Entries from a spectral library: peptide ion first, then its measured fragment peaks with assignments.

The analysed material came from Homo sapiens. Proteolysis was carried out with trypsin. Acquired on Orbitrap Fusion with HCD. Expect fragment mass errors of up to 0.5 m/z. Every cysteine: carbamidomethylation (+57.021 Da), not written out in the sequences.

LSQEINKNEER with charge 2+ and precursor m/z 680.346
- m/z:110.1; h:8
- m/z:129.2; h:13
- m/z:173.3; h:9; label:a2
- m/z:175.1; h:18; label:y1
- m/z:216.1; h:12
- m/z:258.2; h:13
- m/z:304.2; h:25; label:y2
- m/z:311.2; h:17; label:b3-18
- m/z:329.2; h:12; label:b3
- m/z:345.3; h:20
- m/z:353.2; h:10
- m/z:355.0; h:9
- m/z:369.0; h:11
- m/z:373.1; h:9
- m/z:430.4; h:9; label:a4
- m/z:433.3; h:9; label:y3
- m/z:452.1; h:10
- m/z:458.2; h:29; label:b4
- m/z:516.3; h:18; label:y8^2+
- m/z:522.8; h:10
- m/z:547.4; h:23; label:y4
- m/z:560.0; h:9
- m/z:563.0; h:31
- m/z:571.7; h:62
- m/z:572.4; h:20
- m/z:573.8; h:8
- m/z:580.3; h:20
- m/z:580.9; h:19
- m/z:589.1; h:13
- m/z:597.5; h:16
- m/z:598.5; h:9
- m/z:606.6; h:13
- m/z:614.7; h:16
- m/z:615.5; h:15
- m/z:616.6; h:15
- m/z:624.1; h:96; label:y10^2+
- m/z:626.5; h:9
- m/z:627.7; h:14
- m/z:632.1; h:11
- m/z:637.3; h:12
- m/z:651.0; h:9
- m/z:652.8; h:15
- m/z:659.5; h:9
- m/z:662.6; h:14
- m/z:663.5; h:24
- m/z:665.5; h:8
- m/z:671.6; h:83; label:precursor-18^2+
- m/z:672.5; h:25
- m/z:675.5; h:27; label:y5
- m/z:773.4; h:8
- m/z:789.5; h:100; label:y6
- m/z:790.5; h:26; label:y6 13C
- m/z:805.6; h:9
- m/z:902.5; h:81; label:y7
- m/z:903.5; h:26; label:y7 13C
- m/z:994.5; h:10
- m/z:1031.6; h:71; label:y8
- m/z:1032.6; h:27; label:y8 13C
- m/z:1098.5; h:8
- m/z:1158.7; h:10
- m/z:1159.6; h:24; label:y9
- m/z:1160.6; h:20; label:y9 13C
- m/z:1246.7; h:15; label:y10
- m/z:1247.6; h:10; label:y10 13C
P(correct): 99%

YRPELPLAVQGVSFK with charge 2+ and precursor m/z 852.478
- m/z:120.2; h:19; label:imm F
- m/z:129.1; h:29; label:y1-18
- m/z:130.1; h:22
- m/z:136.2; h:14
- m/z:147.1; h:41; label:y1
- m/z:294.2; h:34; label:y2
- m/z:303.2; h:65; label:b2-17
- m/z:320.2; h:43; label:b2
- m/z:340.2; h:15
- m/z:378.8; h:21
- m/z:381.3; h:74; label:y3
- m/z:382.3; h:14; label:y3 13C
- m/z:435.3; h:18; label:b7^2+
- m/z:471.0; h:29; label:b8^2+
- m/z:480.4; h:16; label:y4
- m/z:520.5; h:22; label:b9^2+
- m/z:537.4; h:43; label:y5
- m/z:538.3; h:16; label:y5 13C
- m/z:546.3; h:42; label:b4
- m/z:584.5; h:18; label:b10^2+
- m/z:613.1; h:60; label:b11^2+
- m/z:631.4; h:13; label:a5
- m/z:648.5; h:30; label:y6-17
- m/z:659.5; h:43; label:b5
- m/z:665.4; h:47; label:y6
- m/z:683.6; h:13
- m/z:706.0; h:17; label:b13^2+
- m/z:724.0; h:15
- m/z:764.5; h:14; label:y7
- m/z:831.0; h:20
- m/z:835.6; h:17; label:y8
- m/z:843.8; h:43; label:precursor-18^2+
- m/z:869.3; h:45
- m/z:912.8; h:24
- m/z:940.6; h:96; label:b8
- m/z:941.7; h:42; label:b8 13C
- m/z:981.9; h:13
- m/z:1011.6; h:40
- m/z:1012.7; h:16
- m/z:1022.7; h:14; label:b9-17
- m/z:1039.6; h:100; label:b9
- m/z:1040.6; h:29; label:b9 13C
- m/z:1045.7; h:46; label:y10
- m/z:1046.7; h:17; label:y10 13C
- m/z:1139.6; h:20
- m/z:1158.8; h:18; label:y11
- m/z:1167.7; h:51; label:b10
- m/z:1168.7; h:40; label:b10 13C
- m/z:1196.7; h:13; label:a11
- m/z:1224.7; h:63; label:b11
- m/z:1225.8; h:25; label:b11 13C
- m/z:1295.8; h:67
- m/z:1296.8; h:31
- m/z:1323.8; h:61; label:b12
- m/z:1324.8; h:36; label:b12 13C
- m/z:1382.9; h:19
- m/z:1384.8; h:55; label:y13
- m/z:1385.8; h:28; label:y13 13C
- m/z:1392.8; h:22; label:b13-18
- m/z:1410.9; h:41; label:b13
- m/z:1411.8; h:16; label:b13 13C
- m/z:1529.8; h:22
- m/z:1530.9; h:14
- m/z:1557.9; h:19; label:b14
P(correct): 99%